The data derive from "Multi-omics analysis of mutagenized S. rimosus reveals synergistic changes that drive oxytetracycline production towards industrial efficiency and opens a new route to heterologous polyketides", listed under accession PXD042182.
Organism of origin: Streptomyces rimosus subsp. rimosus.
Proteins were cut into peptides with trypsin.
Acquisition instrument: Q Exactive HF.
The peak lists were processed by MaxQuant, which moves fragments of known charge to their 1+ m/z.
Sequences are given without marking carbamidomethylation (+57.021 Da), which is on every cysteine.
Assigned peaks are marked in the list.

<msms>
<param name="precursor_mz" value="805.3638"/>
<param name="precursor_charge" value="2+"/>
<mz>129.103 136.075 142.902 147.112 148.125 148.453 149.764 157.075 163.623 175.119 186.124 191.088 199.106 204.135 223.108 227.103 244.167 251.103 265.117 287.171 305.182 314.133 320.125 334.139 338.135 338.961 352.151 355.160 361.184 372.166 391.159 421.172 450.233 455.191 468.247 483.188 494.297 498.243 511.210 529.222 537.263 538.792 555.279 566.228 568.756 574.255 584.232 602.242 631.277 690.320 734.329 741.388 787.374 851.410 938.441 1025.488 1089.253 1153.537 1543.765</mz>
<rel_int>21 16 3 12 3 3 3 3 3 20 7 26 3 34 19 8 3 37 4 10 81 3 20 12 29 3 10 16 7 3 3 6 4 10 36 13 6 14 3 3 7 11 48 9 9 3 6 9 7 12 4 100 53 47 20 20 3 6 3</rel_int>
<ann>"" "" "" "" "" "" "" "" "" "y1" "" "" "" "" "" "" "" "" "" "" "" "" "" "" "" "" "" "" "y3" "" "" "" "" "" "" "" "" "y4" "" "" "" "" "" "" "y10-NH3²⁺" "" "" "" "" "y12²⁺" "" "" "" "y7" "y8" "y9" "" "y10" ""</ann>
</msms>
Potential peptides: {"[+42.0106]-TSPEQSSPQQHADR": "99%"}
Modifications: acetylation on the N-terminus
Chemical formula: C64H100N22O27
Monoisotopic mass: 1608.7128 Da
Precursor error: +0.1 ppm
Backbone bonds with an ion: 8 of 13
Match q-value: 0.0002
Source protein: Low molecular weight protein antigen 6 PH domain-containing protein (SRIMR7_14790, A0ABY3YZZ1)
Observed mass: 1608.713 Da
Order taken from the database: T1-S2, P3-E4, P8-Q10, A12-D13